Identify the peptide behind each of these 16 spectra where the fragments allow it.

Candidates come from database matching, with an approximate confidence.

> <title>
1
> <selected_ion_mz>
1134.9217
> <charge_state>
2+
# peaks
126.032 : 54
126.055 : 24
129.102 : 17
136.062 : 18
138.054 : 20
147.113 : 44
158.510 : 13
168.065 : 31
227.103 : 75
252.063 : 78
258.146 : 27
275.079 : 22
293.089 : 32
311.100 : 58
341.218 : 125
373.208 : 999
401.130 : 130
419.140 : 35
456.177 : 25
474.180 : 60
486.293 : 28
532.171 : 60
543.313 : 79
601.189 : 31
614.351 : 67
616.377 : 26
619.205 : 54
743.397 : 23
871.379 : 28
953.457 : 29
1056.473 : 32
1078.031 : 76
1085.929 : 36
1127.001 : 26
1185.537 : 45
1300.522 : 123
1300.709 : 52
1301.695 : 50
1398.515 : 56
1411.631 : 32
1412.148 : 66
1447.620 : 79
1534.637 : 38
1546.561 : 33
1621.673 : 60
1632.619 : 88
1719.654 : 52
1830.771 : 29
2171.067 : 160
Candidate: ESSDMSSFDES(+79.97)DEEAGIPEK - firm, 99%
Marked peaks: 147.113 y1+, 373.208 y3+, 486.293 y4+, 543.313 y5+, 614.351 y6+, 743.397 y7+, 1398.515 y12+, 1632.619 y14+, 1719.654 y15+, 419.140 b4+, 129.102 y1-H2O+, 258.146 y2-H2O+, 1056.473 y10-H3PO4+, 1185.537 y11-H3PO4+, 1447.620 y13-H3PO4+, 1534.637 y14-H3PO4+, 1621.673 y15-H3PO4+, 401.130 b4-H2O+, 532.171 b5-H2O+, 619.205 b6-H2O+, 1085.929 parent-H3PO4++, 227.103 internal PE

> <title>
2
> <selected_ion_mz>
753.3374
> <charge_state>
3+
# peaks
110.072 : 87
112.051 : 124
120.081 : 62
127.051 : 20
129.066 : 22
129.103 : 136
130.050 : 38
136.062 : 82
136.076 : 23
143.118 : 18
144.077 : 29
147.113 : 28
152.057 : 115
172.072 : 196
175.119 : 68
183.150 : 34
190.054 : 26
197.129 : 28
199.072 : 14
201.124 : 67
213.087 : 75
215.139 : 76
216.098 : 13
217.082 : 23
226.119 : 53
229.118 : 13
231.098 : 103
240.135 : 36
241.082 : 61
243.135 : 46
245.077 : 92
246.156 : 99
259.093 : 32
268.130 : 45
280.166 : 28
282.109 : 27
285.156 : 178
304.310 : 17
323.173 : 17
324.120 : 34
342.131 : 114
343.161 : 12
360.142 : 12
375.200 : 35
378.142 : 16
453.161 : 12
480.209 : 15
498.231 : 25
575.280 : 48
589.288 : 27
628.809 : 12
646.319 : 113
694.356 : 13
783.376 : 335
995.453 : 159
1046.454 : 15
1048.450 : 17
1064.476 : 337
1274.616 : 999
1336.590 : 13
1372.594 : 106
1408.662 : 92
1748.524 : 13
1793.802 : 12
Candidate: NGLEETEIPLS(+79.97)PDHAAEEAR - firm, 99%
Marked peaks: 175.119 y1+, 246.156 y2+, 375.200 y3+, 575.280 y5+, 646.319 y6+, 783.376 y7+, 995.453 y9+, 498.231 y9++, 1372.594 y12+, 172.072 b2+, 285.156 b3+, 1064.476 y10-H3PO4+, 589.288 y11-H3PO4++, 1274.616 y12-H3PO4+, 694.356 y13-H3PO4++, 268.130 b3-NH3+, 144.077 a2+, 213.087 internal PD, 215.139 internal LE-CO, 231.098 internal ET, 241.082 internal EE-H2O, 243.135 internal LE, 259.093 internal EE, 342.131 internal EET-H2O, 360.142 internal EET, 378.142 internal PLS(+79.97), 110.072 immonium H

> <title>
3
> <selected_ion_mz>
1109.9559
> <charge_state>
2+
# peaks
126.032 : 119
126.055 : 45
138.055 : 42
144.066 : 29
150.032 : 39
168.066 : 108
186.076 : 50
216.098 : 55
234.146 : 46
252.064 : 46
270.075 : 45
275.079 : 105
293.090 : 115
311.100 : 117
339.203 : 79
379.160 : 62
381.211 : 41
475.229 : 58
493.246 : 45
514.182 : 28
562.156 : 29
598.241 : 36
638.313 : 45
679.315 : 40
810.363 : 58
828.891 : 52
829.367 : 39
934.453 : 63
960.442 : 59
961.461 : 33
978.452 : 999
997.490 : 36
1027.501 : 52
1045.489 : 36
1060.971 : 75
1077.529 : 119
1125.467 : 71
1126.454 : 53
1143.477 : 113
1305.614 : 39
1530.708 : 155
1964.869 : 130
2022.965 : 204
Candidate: SS(+79.97)PIGS(+79.97)PQNNVPAGDAADFSK - tentative, 55% or S(+79.97)SPIGS(+79.97)PQNNVPAGDAADFSK - speculative, 35% or S(+79.97)S(+79.97)PIGSPQNNVPAGDAADFSK - speculative, 5%
Marked peaks, assuming the first: 234.146 y2+, 381.211 y3+, 638.313 y6+, 810.363 y8+, 978.452 y10+, 1077.529 y11+, 1305.614 y13+, 1530.708 y15+, 1964.869 y19+, 960.442 y10-H2O+, 828.891 y17-H3PO4++, 1143.477 b11-H3PO4+, 1060.971 parent-H3PO4++

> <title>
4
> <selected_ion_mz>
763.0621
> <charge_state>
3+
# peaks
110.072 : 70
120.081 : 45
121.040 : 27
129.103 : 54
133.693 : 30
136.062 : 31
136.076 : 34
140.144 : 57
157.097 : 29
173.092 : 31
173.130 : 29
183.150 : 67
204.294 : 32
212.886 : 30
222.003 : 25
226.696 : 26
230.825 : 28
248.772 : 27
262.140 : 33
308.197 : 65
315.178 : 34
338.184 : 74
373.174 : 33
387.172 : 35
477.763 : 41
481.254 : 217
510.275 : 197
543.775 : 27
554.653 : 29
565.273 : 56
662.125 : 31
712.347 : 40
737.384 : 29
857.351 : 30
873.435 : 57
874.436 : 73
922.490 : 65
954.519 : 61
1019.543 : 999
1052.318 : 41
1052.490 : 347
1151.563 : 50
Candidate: ASRPS(+79.97)PPPISVVPPLSSLYDK - good, 90%
Marked peaks: 262.140 y2+, 712.347 y6+, 922.490 y8+, 1019.543 y9+, 510.275 y9++, 315.178 b3+, 387.172 b7++, 129.103 y1-H2O+, 481.254 b5-H3PO4+, 338.184 b7-H3PO4++, 1052.490 b10-H2O+, 1151.563 b11-H2O+, 308.197 internal PPI, 136.076 immonium Y

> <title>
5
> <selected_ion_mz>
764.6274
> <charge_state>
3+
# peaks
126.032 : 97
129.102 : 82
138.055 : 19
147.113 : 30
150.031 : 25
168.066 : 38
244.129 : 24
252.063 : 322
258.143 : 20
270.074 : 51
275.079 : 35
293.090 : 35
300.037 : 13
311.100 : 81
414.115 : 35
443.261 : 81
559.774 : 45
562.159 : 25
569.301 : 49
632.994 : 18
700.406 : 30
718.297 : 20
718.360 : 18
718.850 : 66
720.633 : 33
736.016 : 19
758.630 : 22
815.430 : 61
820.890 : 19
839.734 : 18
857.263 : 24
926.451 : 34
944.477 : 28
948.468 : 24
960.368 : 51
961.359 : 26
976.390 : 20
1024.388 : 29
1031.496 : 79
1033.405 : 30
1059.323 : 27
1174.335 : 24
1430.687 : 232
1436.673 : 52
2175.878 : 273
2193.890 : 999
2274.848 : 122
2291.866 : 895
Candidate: KDESS(+79.97)DDSDDSSEDEKPAQK - tentative, 45% or KDES(+79.97)SDDSDDSSEDEKPAQK - tentative, 45%
Marked peaks, assuming the first: 147.113 y1+, 443.261 y4+, 700.406 y6+, 815.430 y7+, 944.477 y8+, 1031.496 y9+, 559.774 y10++, 960.368 y17++, 244.129 b2+, 857.263 b7+, 1059.323 b9+, 1174.335 b10+, 129.102 y1-H2O+, 258.143 y2-NH3+, 926.451 y8-H2O+, 1033.405 y19-H3PO4++, 961.359 b9-H3PO4+, 1024.388 b19-H3PO4++, 758.630 parent-H2O+++

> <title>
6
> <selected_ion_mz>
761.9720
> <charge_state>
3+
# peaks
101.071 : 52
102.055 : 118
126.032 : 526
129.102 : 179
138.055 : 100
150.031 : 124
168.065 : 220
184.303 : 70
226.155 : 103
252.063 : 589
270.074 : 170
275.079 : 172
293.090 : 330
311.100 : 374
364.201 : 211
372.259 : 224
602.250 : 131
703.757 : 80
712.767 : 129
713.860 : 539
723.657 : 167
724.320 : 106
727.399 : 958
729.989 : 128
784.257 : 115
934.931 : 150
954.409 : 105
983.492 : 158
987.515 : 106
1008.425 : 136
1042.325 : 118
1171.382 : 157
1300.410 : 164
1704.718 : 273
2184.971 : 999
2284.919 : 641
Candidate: DKES(+79.97)EDEEEEEQPEEPKK - good, 90%
Marked peaks: 372.259 y3+, 727.399 y6+, 364.201 y6++, 1042.325 b8+, 1171.382 b9+, 1300.410 b10+, 129.102 y1-H2O+, 101.071 immonium Q, 102.055 immonium E

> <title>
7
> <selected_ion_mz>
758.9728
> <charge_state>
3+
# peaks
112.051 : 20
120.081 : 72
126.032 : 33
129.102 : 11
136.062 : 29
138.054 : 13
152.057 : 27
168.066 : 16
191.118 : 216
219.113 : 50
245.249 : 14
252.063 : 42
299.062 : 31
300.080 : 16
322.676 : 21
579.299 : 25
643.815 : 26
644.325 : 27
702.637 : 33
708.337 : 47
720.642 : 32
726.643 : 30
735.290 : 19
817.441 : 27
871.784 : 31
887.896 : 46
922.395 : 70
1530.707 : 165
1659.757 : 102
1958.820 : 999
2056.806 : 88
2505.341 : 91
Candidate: AFDS(+79.97)DEDEEAESAEPIRER - good, 90%
Marked peaks: 579.299 y10++, 643.815 y11++, 708.337 y12++, 1530.707 y13+, 1659.757 y14+, 887.896 y15++, 2056.806 y17+, 735.290 y18+++, 219.113 b2+, 922.395 y16-H3PO4++, 1958.820 y17-H3PO4+, 191.118 a2+, 120.081 immonium F

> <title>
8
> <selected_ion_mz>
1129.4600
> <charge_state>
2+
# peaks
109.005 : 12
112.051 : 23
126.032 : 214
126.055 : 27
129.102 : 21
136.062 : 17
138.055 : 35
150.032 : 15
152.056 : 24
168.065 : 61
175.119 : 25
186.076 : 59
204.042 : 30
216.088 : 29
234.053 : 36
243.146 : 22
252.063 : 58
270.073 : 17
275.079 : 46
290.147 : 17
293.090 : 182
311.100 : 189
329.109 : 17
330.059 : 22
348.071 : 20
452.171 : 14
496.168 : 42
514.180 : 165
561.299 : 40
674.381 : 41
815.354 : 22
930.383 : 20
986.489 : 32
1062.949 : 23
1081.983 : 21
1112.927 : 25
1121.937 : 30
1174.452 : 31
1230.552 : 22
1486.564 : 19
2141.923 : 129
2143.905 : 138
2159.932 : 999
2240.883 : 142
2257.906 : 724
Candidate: NKGEEEQDEDQS(+79.97)DIGTLDR - good, 90%
Marked peaks: 175.119 y1+, 290.147 y2+, 561.299 y5+, 674.381 y6+, 243.146 b2+, 815.354 b7+, 930.383 b8+, 1174.452 b10+, 986.489 y9-H3PO4+, 1230.552 y11-H3PO4+, 1486.564 b13-H3PO4+, 2257.906 parent+

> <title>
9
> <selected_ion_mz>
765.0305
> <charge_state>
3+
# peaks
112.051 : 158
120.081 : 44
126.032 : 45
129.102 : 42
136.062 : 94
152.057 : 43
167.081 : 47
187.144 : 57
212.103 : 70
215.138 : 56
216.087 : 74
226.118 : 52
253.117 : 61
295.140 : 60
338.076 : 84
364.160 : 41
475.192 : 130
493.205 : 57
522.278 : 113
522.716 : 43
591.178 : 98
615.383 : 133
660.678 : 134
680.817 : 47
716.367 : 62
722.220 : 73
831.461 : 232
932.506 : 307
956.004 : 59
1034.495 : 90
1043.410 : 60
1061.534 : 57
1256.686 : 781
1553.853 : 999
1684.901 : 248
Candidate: ESS(+79.97)PQMPSLPNITSEPSGVKK - fair, 75% or ES(+79.97)SPQMPSLPNITSEPSGVKK - speculative, 15%
Marked peaks, assuming the first: 615.383 y6+, 831.461 y8+, 932.506 y9+, 1256.686 y12+, 1553.853 y15+, 1684.901 y16+, 129.102 y1-H2O+, 591.178 b5-H2O+, 722.220 b6-H2O+, 187.144 internal IT-CO, 212.103 internal PN, 215.138 internal IT, 226.118 internal PQ

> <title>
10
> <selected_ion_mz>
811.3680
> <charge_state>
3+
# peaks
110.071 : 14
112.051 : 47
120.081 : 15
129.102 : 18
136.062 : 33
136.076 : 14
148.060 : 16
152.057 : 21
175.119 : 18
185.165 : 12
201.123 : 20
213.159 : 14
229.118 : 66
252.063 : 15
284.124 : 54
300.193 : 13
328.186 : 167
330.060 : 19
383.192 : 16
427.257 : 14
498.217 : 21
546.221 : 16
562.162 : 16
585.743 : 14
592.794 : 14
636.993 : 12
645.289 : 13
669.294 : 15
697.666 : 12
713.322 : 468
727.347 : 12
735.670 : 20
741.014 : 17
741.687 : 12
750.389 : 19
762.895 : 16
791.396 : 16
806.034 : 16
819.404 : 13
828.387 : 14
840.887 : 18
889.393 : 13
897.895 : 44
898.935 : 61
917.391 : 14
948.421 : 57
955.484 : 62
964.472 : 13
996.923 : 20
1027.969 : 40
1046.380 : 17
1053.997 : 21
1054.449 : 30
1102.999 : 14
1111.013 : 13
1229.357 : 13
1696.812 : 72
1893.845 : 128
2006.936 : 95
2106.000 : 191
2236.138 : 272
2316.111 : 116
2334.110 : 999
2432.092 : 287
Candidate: IDVLVDKAES(+79.97)LDHS(+79.97)AQTFQR - firm, 98%
Marked peaks: 175.119 y1+, 750.389 y6+, 917.391 y7+, 1054.449 y8+, 229.118 b2+, 328.186 b3+, 819.404 y7-H3PO4+, 592.794 y10-H3PO4++, 897.895 y15-H3PO4++, 1893.845 y16-H3PO4+, 2006.936 y17-H3PO4+, 2106.000 y18-H3PO4+, 1111.013 y19-H3PO4++, 828.387 b15-H3PO4++, 201.123 a2+, 300.193 a3+, 2432.092 parent+, 427.257 internal DVLV, 110.071 immonium H, 120.081 immonium F

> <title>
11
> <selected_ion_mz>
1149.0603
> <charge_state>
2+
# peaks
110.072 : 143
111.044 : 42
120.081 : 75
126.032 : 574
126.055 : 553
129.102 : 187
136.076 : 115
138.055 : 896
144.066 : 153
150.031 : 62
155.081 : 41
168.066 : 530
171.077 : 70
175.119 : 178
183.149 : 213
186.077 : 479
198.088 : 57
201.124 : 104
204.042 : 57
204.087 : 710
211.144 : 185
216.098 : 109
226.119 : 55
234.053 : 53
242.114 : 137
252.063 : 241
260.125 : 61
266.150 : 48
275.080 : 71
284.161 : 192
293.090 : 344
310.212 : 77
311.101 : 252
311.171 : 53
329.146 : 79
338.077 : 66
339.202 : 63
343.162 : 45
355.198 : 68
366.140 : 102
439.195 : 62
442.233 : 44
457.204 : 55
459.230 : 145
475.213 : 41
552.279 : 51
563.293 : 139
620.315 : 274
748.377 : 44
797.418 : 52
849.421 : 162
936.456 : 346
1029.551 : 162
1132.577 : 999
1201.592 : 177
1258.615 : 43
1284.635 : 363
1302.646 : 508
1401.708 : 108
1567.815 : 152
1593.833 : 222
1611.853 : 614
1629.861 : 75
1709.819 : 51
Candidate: ISTASQPIVTS(+79.97)PVSTQGPSFGR - firm, 98%
Marked peaks: 175.119 y1+, 563.293 y5+, 620.315 y6+, 748.377 y7+, 849.421 y8+, 936.456 y9+, 1132.577 y11+, 1709.819 y16+, 201.124 b2+, 1201.592 y12-H3PO4+, 1302.646 y13-H3PO4+, 1401.708 y14-H3PO4+, 1611.853 y16-H3PO4+, 284.161 b3-H2O+, 355.198 b4-H2O+, 442.233 b5-H2O+, 242.114 internal GPS, 260.125 internal STA, 310.212 internal PIV, 339.202 internal QPI, 120.081 immonium F

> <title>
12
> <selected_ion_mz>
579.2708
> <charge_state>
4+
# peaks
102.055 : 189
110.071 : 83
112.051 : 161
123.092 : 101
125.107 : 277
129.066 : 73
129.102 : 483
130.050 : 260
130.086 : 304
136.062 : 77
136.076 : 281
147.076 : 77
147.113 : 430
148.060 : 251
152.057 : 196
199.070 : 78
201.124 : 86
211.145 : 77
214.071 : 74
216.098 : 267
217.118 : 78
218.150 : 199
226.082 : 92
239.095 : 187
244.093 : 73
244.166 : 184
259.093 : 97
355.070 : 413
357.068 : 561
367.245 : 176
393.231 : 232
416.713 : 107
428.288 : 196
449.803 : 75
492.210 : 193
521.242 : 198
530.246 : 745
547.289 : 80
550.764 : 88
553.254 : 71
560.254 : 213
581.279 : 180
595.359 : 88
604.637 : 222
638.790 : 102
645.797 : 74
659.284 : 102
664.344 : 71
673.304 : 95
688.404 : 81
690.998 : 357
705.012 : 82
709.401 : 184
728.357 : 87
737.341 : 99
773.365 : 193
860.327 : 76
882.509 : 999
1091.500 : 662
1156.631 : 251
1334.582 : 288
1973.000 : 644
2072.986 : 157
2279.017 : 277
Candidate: NEGSDSRHPERS(+79.97)PPPYPLAK - speculative, 35% or NEGS(+79.97)DSRHPERSPPPYPLAK - speculative, 30% or NEGSDS(+79.97)RHPERSPPPYPLAK - speculative, 20%
Marked peaks, assuming the first: 147.113 y1+, 218.150 y2+, 428.288 y4+, 688.404 y6+, 393.231 y7++, 882.509 y8+, 604.637 y15+++, 690.998 y18+++, 550.764 y19++++, 244.093 b2+, 129.102 y1-H2O+, 130.086 y1-NH3+, 201.124 y2-NH3+, 1973.000 y18-H3PO4+, 1091.500 y19-H2O++, 226.082 b2-H2O+, 1334.582 b12-H3PO4+, 216.098 a2+, 211.145 internal PL, 102.055 immonium E, 110.071 immonium H, 136.076 immonium Y

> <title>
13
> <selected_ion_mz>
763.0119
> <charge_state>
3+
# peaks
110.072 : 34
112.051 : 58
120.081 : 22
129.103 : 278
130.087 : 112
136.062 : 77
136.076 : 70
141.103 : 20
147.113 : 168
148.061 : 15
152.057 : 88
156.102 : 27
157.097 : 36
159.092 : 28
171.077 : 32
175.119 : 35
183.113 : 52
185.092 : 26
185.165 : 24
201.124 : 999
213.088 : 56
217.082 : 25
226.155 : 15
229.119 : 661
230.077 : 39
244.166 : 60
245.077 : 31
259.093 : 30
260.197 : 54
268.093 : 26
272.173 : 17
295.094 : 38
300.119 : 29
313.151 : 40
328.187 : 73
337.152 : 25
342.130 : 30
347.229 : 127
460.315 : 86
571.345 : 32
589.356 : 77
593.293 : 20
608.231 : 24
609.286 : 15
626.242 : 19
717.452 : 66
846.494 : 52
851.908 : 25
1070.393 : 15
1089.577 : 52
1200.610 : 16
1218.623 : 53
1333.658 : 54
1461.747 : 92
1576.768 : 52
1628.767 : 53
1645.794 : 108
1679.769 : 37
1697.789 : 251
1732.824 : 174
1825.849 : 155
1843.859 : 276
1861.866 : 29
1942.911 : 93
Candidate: DLVESS(+79.97)DKDENEEKELSLK - tentative, 60% or DLVES(+79.97)SDKDENEEKELSLK - tentative, 40%
Marked peaks, assuming the first: 147.113 y1+, 260.197 y2+, 347.229 y3+, 460.315 y4+, 589.356 y5+, 717.452 y6+, 846.494 y7+, 1089.577 y9+, 1218.623 y10+, 1333.658 y11+, 1461.747 y12+, 1576.768 y13+, 229.119 b2+, 328.187 b3+, 129.103 y1-H2O+, 130.087 y1-NH3+, 571.345 y5-H2O+, 1200.610 y10-H2O+, 1645.794 y14-H3PO4+, 1732.824 y15-H3PO4+, 1861.866 y16-H3PO4+, 201.124 a2+, 217.082 internal ES, 245.077 internal DE, 259.093 internal EE

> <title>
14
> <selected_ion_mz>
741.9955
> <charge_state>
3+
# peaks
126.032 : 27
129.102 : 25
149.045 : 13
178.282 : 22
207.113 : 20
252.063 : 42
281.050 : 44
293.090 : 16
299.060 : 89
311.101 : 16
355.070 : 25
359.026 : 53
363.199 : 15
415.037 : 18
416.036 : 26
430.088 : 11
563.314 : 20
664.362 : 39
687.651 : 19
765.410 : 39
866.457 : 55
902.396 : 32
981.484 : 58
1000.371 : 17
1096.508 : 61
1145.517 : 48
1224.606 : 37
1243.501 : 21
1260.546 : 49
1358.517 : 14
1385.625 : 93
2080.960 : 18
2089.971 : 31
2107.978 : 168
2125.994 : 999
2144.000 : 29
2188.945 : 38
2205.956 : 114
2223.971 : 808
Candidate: GRTGS(+79.97)ATSSDKDDTTTSISTR - speculative, 25% or GRTGSATS(+79.97)SDKDDTTTSISTR - speculative, 25% or GRTGSATSS(+79.97)DKDDTTTSISTR - speculative, 15% or GRTGSAT(+79.97)SSDKDDTTTSISTR - speculative, 15% or anything else - speculative, 20%
Marked peaks, assuming the first: 363.199 y3+, 563.314 y5+, 664.362 y6+, 765.410 y7+, 866.457 y8+, 981.484 y9+, 1096.508 y10+, 1224.606 y11+, 1000.371 b10+, 1243.501 b12+, 1358.517 b13+, 902.396 b10-H3PO4+, 1145.517 b12-H3PO4+, 1260.546 b13-H3PO4+, 2223.971 parent+

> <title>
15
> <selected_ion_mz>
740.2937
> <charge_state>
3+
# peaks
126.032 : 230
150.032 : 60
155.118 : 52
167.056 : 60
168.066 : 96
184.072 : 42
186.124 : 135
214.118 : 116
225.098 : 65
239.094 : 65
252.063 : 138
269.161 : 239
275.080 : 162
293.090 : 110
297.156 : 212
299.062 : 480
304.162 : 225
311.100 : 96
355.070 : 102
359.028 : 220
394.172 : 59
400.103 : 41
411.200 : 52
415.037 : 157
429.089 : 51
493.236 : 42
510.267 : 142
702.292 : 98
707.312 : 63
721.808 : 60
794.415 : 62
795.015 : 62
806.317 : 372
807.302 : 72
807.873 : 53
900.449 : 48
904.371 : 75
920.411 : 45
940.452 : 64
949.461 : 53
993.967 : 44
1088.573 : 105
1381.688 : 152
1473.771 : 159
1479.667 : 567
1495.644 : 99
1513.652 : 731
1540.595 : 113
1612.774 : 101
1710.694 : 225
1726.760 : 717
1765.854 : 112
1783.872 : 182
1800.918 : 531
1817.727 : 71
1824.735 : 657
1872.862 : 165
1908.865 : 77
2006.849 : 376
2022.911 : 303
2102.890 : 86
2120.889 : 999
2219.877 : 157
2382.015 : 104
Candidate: GGS(+79.97)INVAEDDDKHKS(+79.97)SDER - tentative, 55% or GGS(+79.97)INVAEDDDKHKSS(+79.97)DER - speculative, 35%
Marked peaks, assuming the first: 304.162 y2+, 1540.595 y12+, 806.317 y13++, 1710.694 y14+, 1824.735 y15+, 721.808 y12-H3PO4++, 1513.652 y13-H3PO4+, 1726.760 y15-H3PO4+, 2006.849 y17-H3PO4+, 184.072 b3-H3PO4+, 297.156 b4-H3PO4+, 411.200 b5-H3PO4+, 510.267 b6-H3PO4+, 1817.727 b17-H3PO4+

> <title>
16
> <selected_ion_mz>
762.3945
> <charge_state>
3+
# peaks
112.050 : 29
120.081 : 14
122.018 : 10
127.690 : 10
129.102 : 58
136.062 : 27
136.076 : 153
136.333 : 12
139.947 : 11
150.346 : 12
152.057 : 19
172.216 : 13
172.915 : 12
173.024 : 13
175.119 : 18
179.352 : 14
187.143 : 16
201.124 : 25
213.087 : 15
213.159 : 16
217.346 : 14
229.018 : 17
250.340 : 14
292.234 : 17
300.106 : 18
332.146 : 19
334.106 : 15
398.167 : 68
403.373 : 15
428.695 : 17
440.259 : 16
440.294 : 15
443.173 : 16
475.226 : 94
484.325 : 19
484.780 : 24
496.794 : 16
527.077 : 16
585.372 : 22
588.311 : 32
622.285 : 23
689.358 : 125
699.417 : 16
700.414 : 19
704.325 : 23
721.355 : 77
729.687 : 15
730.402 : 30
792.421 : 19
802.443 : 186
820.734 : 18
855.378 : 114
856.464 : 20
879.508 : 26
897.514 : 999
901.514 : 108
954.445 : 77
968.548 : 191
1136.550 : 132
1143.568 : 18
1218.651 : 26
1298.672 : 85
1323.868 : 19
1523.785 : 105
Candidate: KQS(+79.97)NGFIVLSYAPTNTPLVR - good, 90%
Marked peaks: 175.119 y1+, 484.325 y4+, 585.372 y5+, 699.417 y6+, 897.514 y8+, 968.548 y9+, 484.780 y9++, 1218.651 y11+, 855.378 b7+, 954.445 b8+, 879.508 y8-H2O+, 440.259 y8-H2O++, 120.081 b2-H2O++, 856.464 b8-H3PO4+, 1136.550 b10-H2O+, 201.124 internal LS, 213.159 internal IV, 136.076 immonium Y

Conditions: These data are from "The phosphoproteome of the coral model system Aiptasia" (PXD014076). Sample organism: Exaiptasia diaphana. Urea lysis, FASP trypsin/Lys-C digestion, high pH reversed-phase fractionation, TiO2 phosphopeptide enrichment, nanoLC on C18 with Q Exactive HF (DDA) or Orbitrap Fusion Lumos (DIA). Enzyme: trypsin. Where isotope peaks gave a fragment's charge, it was converted to its singly charged m/z.